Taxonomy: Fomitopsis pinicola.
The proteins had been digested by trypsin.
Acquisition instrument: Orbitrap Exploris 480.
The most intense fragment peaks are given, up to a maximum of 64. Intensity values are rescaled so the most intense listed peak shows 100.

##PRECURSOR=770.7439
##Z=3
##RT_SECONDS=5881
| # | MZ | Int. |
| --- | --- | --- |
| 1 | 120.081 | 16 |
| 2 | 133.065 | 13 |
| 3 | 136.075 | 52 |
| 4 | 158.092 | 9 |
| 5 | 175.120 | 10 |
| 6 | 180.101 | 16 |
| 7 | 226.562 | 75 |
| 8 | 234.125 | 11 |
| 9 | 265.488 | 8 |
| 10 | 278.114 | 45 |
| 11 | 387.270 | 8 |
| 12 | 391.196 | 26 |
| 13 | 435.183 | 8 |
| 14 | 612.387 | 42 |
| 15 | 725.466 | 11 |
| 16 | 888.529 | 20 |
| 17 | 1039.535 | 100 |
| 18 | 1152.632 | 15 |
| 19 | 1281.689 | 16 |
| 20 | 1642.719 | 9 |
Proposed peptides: {"ISAVMSTAQIEQYYIPLLNR": 0.60}
Fragment matches:
* 136.075 = imm Y
* 612.387 = y_5
* 888.529 = y_7
* 725.466 = y_6
* 175.120 = y_1
* 158.092 = y_1-NH3